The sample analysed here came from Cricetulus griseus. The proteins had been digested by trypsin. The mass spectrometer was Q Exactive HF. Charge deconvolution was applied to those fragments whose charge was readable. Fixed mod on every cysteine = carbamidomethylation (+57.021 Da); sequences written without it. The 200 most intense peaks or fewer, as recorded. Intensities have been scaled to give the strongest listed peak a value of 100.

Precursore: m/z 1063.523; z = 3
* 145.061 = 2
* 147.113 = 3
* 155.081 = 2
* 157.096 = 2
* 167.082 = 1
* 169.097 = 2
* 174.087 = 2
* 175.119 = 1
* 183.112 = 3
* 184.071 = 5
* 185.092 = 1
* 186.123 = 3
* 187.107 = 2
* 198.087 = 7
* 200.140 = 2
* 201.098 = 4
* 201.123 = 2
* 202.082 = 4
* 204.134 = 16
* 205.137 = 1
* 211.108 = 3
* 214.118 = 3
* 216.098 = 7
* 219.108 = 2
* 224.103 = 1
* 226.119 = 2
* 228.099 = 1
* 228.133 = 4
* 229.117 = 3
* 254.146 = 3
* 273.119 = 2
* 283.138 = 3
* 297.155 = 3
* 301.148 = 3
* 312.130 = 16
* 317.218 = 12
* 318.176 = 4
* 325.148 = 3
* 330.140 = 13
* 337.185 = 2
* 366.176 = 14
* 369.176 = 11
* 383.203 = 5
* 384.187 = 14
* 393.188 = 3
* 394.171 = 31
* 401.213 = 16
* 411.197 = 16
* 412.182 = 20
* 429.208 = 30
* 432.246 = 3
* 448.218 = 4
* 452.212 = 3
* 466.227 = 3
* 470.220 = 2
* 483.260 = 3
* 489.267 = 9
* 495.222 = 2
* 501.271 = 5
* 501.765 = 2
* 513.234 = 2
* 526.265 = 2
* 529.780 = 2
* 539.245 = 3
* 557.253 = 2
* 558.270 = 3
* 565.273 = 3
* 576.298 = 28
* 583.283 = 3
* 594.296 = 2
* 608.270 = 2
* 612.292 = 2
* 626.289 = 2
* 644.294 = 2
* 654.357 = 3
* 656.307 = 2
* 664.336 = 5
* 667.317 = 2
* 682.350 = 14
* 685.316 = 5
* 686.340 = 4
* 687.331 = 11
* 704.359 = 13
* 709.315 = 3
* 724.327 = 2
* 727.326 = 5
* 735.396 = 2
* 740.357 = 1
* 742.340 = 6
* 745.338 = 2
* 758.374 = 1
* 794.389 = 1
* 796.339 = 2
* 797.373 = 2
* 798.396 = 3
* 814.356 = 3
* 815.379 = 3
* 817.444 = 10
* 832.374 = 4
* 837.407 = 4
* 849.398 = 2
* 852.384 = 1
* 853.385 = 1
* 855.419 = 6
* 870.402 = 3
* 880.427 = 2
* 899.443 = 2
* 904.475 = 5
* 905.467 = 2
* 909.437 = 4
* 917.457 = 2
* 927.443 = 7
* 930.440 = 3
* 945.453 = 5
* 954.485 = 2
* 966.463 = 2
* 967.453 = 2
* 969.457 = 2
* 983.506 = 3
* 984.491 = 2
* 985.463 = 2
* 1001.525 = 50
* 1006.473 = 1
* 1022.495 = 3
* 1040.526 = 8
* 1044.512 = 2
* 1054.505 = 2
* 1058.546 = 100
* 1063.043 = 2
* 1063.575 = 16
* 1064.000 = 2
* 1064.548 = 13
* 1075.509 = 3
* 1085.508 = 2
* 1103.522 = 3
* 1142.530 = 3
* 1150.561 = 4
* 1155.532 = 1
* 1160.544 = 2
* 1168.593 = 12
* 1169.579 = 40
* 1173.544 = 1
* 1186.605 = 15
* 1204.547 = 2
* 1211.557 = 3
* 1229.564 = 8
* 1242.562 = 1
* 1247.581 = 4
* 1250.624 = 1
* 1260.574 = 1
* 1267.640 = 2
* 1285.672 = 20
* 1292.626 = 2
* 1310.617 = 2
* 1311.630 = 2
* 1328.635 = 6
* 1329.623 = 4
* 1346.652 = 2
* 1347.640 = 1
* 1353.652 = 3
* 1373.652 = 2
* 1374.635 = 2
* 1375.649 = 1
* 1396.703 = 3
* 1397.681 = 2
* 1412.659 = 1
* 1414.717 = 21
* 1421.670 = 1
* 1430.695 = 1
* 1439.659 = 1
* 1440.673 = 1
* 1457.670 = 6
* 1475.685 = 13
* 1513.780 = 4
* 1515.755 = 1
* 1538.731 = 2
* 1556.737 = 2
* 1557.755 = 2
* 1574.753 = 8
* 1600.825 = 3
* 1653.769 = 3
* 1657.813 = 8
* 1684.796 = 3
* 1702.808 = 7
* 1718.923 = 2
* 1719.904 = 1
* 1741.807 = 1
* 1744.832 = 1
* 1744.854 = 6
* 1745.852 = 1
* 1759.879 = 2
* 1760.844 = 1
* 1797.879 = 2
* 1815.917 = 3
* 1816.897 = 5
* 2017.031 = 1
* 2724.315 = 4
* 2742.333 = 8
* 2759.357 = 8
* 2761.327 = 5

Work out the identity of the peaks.
- 145.061: internal GS
- 147.113: y(1)+
- 155.081: internal PG
- 157.096: internal GV
- 167.082: internal PS-H2O
- 174.087: a(3)+
- 183.112: internal SL-H2O
- 184.071: b(3)-H2O+
- 185.092: internal PS
- 186.123: y(2)-H2O+
- 187.107: y(2)-NH3+
- 198.087: internal SQ-H2O
- 200.140: internal QV-CO
- 201.123: internal SL
- 202.082: b(3)+
- 204.134: y(2)+
- 205.137: y(2)+ M+1
- 211.108: internal VE-H2O
- 216.098: internal SQ
- 228.133: internal QV
- 229.117: internal VE
- 273.119: internal GSQ
- 283.138: internal QGP
- 312.130: b(4)-H2O+
- 317.218: y(3)+
- 330.140: b(4)+
- 369.176: internal PGVD
- 401.213: a(5)+
- 411.197: b(5)-H2O+
- 412.182: b(5)-NH3+
- 429.208: b(5)+
- 432.246: y(4)+
- 470.220: internal PGVDT
- 489.267: y(5)+
- 501.271: y(10)++
- 526.265: b(6)+
- 529.780: y(11)++
- 557.253: internal PGVDTS
- 565.273: b(7)-H2O+
- 576.298: y(6)+
- 583.283: b(7)+
- 654.357: a(8)+
- 664.336: b(8)-H2O+
- 682.350: b(8)+
- 686.340: y(7)-H2O+
- 687.331: y(7)-NH3+
- 704.359: y(7)+
- 797.373: b(9)+
- 817.444: y(8)+
- 899.443: y(19)-H2O++
- 904.475: y(9)+
- 967.453: b(11)-H2O+
- 983.506: y(10)-H2O+
- 984.491: y(10)-NH3+
- 985.463: b(11)+
- 1001.525: y(10)+
- 1040.526: y(11)-H2O+
- 1044.512: y(33)+++
- 1058.546: y(11)+
- 1155.532: b(13)-H2O+
- 1168.593: y(12)-H2O+
- 1169.579: y(12)-NH3+
- 1173.544: b(13)+
- 1186.605: y(12)+
- 1242.562: b(14)-H2O+
- 1260.574: b(14)+
- 1285.672: y(13)+
- 1373.652: b(15)+
- 1396.703: y(14)-H2O+
- 1397.681: y(14)-NH3+
- 1412.659: b(16)-H2O+
- 1414.717: y(14)+
- 1513.780: y(15)+
- 1600.825: y(16)+
- 1797.879: y(19)-H2O+
- 1815.917: y(19)+
- 2742.333: y(29)-H2O+

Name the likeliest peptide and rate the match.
{"GGSQVPGVDTSSTSLGTGSVEVQGPSLQSGDIGK": "very strong, 99%"}